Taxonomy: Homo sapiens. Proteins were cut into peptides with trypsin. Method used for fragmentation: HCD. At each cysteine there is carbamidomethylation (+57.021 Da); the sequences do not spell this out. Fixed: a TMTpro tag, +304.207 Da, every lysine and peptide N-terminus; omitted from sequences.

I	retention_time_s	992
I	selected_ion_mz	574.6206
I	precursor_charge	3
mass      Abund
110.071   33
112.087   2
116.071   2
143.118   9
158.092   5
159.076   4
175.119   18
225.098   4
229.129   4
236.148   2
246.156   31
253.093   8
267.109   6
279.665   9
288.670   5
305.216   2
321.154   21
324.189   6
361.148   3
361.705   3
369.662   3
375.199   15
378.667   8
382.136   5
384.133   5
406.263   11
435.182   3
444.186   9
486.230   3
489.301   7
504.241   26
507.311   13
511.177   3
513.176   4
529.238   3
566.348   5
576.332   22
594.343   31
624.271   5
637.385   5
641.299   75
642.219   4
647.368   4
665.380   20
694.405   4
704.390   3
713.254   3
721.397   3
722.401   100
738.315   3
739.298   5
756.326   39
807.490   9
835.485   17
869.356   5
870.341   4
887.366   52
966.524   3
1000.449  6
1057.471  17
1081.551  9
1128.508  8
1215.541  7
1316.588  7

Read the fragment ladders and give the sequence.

The neutral mass of the precursor (m/z 574.6206, 3+) is 1720.840 Da.

y ions: C-terminus first, starting mass water plus a proton (19.018):
y1 175.119: +156.101 = R
y2 246.156: +71.037 = A
y3 375.199: +129.043 = E
y4 504.241: +129.042 = E
y5 641.299: +137.058 = H
y6 756.326: +115.027 = D
y7 887.366: +131.040 = M
y8 1000.449: +113.083 = L/I
y9 1057.471: +57.022 = G
y10 1128.508: +71.037 = A
y11 1215.541: +87.033 = S
y12 1316.588: +101.047 = T
Subtracting the last y ion from MH+: 405.26 = T with the terminal +304.21

From the N-terminus, the b series, with one proton (1.007) as its origin:
b1 406.263: +405.256 = T with the terminal +304.21
b2 507.311: +101.048 = T
b3 594.343: +87.032 = S
b4 665.380: +71.037 = A
b5 722.401: +57.021 = G
b6 835.485: +113.084 = L/I
b7 966.524: +131.039 = M
b8 1081.551: +115.027 = D

Peptide match TTSAGIMDHEEAR; calc. mass 1720.837 Da. Caveat: nothing in these steps tells L from I.

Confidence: secure, 99%
Ion assignments: imm(H) (110.071), imm(R-NH3) (112.087), y_1-NH3 (158.092), int. SA (159.076), y_1 (175.119), int. DH-CO (225.098), y_2-NH3 (229.129), y_2 (246.156), int. DH (253.093), int. HE (267.109), tag ion (305.216), y_5 2+ (321.154), y_6-H2O 2+ (369.662), y_3 (375.199), y_6 2+ (378.667), int. DHE (382.136), int. MDH (384.133), b_1 (406.263), y_7-H2O 2+ (435.182), y_7 2+ (444.186), y_4-H2O (486.230), b_2-H2O (489.301), y_4 (504.241), b_2 (507.311), int. DHEE (511.177), int. MDHE (513.176), y_9 2+ (529.238), a_3 (566.348), b_3-H2O (576.332), b_3 (594.343), y_5-NH3 (624.271), a_4 (637.385), y_5 (641.299), b_4-H2O (647.368), b_4 (665.380), a_5 (694.405), b_5-H2O (704.390), b_5 (722.401), y_6-H2O (738.315), y_6-NH3 (739.298), y_6 (756.326), a_6 (807.490), b_6 (835.485), y_7-H2O (869.356), y_7-NH3 (870.341), y_7 (887.366), b_7 (966.524), y_8 (1000.449), y_9 (1057.471), b_8 (1081.551), y_10 (1128.508), y_11 (1215.541), y_12 (1316.588)